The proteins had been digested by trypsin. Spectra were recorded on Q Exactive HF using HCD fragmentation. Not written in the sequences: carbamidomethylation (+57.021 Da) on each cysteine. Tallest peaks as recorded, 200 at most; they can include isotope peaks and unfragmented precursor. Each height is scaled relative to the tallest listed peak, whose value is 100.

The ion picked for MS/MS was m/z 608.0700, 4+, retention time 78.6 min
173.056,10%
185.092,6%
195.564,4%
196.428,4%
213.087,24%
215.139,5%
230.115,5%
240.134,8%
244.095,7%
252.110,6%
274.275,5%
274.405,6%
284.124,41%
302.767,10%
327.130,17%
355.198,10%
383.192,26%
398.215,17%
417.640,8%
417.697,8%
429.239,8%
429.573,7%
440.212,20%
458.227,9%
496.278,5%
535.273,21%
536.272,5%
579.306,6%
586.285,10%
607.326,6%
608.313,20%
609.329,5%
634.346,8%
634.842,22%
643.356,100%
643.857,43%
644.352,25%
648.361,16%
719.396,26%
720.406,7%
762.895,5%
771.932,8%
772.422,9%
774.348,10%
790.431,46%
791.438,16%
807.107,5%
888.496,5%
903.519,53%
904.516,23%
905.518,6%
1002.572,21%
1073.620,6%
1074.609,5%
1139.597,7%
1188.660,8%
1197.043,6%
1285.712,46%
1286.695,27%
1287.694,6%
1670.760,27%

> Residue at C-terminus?
Lysine (K)

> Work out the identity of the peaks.
643.356 = y12(2+) | 903.519 = y8 | 1285.712 = y12 | 790.431 = y7 | 643.857 = y12(2+)+i | 284.124 = internal PDA | 383.192 = internal PDAV | 719.396 = y6 | 213.087 = internal PD | 904.516 = y8+i | 634.842 = y12-NH3(2+) | 535.273 = y4 | 440.212 = b5-H2O | 398.215 = y3 | 327.130 = b4-H2O | 791.438 = y7+i | 648.361 = y5 | 355.198 = internal GSIP | 173.056 = b2 | 774.348 = b8 | 586.285 = b6 | 458.227 = b5 | 429.239 = y12(3+) | 634.346 = y12-H2O(2+) | 1188.660 = y11 | 771.932 = y15(2+) | 720.406 = y6+i | 244.095 = b3 | 429.573 = y12(3+)+i | 185.092 = internal PD-CO | 252.110 = internal HN | 1073.620 = y10 | 905.518 = y8+2i | 536.272 = y4+i | 230.115 = internal GAT | 496.278 = internal PDAVL | 215.139 = internal TL

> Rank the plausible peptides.
DGATLQMGIGSIPDAVLAALHNHK [99%]

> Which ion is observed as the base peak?
The peak at m/z 643.356 belongs to y12(2+), i.e. the last 12 residues (PDAVLAALHNHK), charge 2+.

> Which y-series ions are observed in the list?
y3, y4, y5, y6, y7, y8, y10, y11, y12 and y15.

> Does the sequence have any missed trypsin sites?
No site was missed.